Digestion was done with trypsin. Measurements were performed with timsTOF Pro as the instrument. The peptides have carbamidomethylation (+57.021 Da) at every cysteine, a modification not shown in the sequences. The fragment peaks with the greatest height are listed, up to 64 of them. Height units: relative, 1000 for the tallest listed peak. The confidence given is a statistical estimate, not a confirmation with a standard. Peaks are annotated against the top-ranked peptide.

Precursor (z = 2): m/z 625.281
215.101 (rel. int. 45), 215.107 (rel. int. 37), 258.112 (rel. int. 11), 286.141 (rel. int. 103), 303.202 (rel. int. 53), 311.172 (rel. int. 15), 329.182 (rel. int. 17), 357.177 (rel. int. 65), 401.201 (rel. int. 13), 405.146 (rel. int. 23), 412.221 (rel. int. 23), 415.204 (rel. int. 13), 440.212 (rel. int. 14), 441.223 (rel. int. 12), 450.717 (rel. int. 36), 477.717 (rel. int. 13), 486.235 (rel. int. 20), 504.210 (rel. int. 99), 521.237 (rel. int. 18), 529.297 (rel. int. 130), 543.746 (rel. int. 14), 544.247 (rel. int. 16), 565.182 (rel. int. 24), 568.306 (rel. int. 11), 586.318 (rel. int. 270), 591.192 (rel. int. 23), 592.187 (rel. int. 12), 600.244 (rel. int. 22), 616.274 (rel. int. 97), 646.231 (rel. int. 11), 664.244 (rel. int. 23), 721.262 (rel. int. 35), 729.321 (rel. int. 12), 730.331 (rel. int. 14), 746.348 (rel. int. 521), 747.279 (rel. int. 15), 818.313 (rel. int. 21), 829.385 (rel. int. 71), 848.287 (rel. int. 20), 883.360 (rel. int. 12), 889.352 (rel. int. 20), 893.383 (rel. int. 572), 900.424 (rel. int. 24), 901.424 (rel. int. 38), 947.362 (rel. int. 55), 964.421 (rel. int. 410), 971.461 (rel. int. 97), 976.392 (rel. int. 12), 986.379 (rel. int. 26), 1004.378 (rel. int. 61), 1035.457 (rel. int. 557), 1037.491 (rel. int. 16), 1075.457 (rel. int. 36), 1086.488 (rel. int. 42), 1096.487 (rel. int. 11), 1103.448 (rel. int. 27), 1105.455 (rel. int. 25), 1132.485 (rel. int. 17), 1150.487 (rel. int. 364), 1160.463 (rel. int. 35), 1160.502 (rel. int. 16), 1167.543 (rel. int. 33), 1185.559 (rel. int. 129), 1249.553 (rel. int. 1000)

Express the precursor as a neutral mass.
The calculation (m/z − 1.00728) × 2 returns 1248.547 Da.

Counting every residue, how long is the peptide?
A total of 12 residues.

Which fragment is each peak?
y3 at 303.202; y5 at 529.297; y6 at 586.318; y7 at 746.348; y8 at 893.383; y9 at 964.421; y10 at 1035.457; y11 at 1150.487; b2 at 215.101; b3 at 286.141; b4 at 357.177; b5 at 504.210; b6 at 664.244; b7 at 721.262; b8 at 818.313; b9 at 947.362; b10 at 1004.378; b11 at 1103.448; y6-H2O at 568.306; y7-NH3 at 729.321; y8-CH4SO at 829.385; y9-CH4SO at 900.424; y10-CH4SO at 971.461; y11-CH4SO at 1086.488; b5-CH4SO at 440.212; b6-CH4SO at 600.244; b6-H2O at 646.231; b9-CH4SO at 883.360; a4 at 329.182; a11 at 1075.457; p-H2O²⁺ at 616.274; p at 1249.553; internal DAAM(+15.99) at 405.146

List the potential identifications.
- VDAAM(+15.99)CGPEGVK	99%

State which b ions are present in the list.
b2, b3, b4, b5, b6, b7, b8, b9, b10 and b11.

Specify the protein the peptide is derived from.
Hemopexin (hpxa, A0A8C7LH87, Oncorhynchus mykiss), residues 405 to 416 (not unique: other genes encoding it, 2).

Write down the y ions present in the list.
y3, y5, y6, y7, y8, y9, y10 and y11.